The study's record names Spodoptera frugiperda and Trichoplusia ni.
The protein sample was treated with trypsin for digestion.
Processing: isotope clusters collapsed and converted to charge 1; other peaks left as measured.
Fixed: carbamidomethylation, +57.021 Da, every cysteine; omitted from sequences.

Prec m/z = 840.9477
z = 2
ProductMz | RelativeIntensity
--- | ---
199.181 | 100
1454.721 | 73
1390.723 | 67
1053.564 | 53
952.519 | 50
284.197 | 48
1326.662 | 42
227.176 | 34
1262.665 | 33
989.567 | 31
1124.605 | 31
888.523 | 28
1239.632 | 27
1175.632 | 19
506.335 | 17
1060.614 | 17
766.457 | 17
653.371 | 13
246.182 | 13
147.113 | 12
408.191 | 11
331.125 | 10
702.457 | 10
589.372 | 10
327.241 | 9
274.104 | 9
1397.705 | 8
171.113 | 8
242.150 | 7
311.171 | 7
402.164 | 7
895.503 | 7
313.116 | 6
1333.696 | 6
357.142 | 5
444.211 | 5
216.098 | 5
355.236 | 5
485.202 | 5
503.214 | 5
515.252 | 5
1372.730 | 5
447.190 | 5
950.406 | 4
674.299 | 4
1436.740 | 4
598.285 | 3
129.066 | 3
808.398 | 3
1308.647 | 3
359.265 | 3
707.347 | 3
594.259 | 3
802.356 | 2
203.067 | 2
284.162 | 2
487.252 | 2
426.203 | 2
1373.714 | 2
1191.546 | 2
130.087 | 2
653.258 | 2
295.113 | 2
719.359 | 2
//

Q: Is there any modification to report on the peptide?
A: Yes. To be listed: oxidation on M12.

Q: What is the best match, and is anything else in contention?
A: IIGASDATGELM[Oxidation]FLVK (confident, 99%)

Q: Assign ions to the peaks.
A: 129.066 int. GA; 130.087 y1-NH3; 147.113 y1; 171.113 int. IG; 199.181 a2; 203.067 int. SD; 216.098 int. GAS; 227.176 b2; 242.150 int. IGA; 246.182 y2; 274.104 int. ASD; 284.197 b3; 295.113 int. M[Oxidation]F; 327.241 a4; 331.125 int. GASD; 355.236 b4; 359.265 y3; 447.190 int. GELM[Oxidation]; 506.335 y4; 589.372 y5-CH4SO; 653.371 y5; 702.457 y6-CH4SO; 719.359 y14-NH3^2; 766.457 y6; 888.523 y8-CH4SO; 895.503 y7; 952.519 y8; 989.567 y9-CH4SO; 1053.564 y9; 1124.605 y10; 1175.632 y11-CH4SO; 1239.632 y11; 1262.665 y12-CH4SO; 1308.647 y12-H2O; 1326.662 y12; 1333.696 y13-CH4SO; 1390.723 y14-CH4SO; 1397.705 y13; 1454.721 y14